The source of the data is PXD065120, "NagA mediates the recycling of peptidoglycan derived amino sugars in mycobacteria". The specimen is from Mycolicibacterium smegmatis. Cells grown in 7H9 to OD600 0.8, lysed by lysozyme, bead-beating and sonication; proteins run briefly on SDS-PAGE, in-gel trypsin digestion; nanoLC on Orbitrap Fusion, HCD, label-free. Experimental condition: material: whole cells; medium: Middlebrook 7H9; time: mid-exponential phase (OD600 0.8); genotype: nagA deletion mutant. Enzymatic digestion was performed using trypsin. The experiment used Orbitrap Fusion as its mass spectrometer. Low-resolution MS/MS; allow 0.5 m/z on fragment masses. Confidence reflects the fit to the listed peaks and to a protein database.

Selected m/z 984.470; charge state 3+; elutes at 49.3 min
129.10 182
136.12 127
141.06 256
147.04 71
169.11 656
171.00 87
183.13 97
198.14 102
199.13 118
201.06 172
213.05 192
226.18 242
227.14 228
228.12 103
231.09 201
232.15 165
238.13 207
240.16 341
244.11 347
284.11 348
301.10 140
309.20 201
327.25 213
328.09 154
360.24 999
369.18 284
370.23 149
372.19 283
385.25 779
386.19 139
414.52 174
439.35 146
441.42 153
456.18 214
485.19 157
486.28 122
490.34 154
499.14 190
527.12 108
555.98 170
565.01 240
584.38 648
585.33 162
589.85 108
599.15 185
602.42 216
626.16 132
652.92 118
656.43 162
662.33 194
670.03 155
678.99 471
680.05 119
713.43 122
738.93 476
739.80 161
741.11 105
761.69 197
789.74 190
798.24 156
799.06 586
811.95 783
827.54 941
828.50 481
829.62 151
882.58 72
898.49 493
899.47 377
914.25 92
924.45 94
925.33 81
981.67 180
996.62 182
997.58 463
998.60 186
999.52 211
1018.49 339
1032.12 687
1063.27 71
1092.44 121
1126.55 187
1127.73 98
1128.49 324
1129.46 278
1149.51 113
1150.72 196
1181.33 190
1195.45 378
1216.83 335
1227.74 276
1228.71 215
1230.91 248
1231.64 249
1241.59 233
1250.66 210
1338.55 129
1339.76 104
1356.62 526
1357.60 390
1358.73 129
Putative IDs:
1. TPYHYSSYELDPAAETEVAPQTEKPK [secure, 99%]
PTMs: none | Chemical formula: C132H195N31O46 | Cleavages seen: 15 of 25 | Protein: Carbamoyl phosphate synthase large chain (carB, A0QWS5) | Precursor neutral mass: 2950.388 Da
Peak identities:
y1: 147.04
y2: 244.11
y3: 372.19
y5: 602.42
y7: 827.54
y8: 898.49
y9: 997.58
y10: 1126.55
y11: 1227.74
b2: 199.13
b4: 499.14
b5: 662.33
b8: 999.52
b9: 1128.49
b10: 1241.59
b19++: 1063.27
y1-H2O: 129.10
y2-H2O: 226.18
y6-NH3: 713.43
b18-H2O++: 1018.49
b11++ or y12++: 678.99
b14++ or y15++: 798.24
b11-H2O or y12-H2O: 1338.55
y12 or b11: 1356.62
immonium Y: 136.12
y7 isotope: 828.50
y9 isotope: 998.60
y10 isotope: 1127.73
b9 isotope: 1129.46
y11 isotope: 1228.71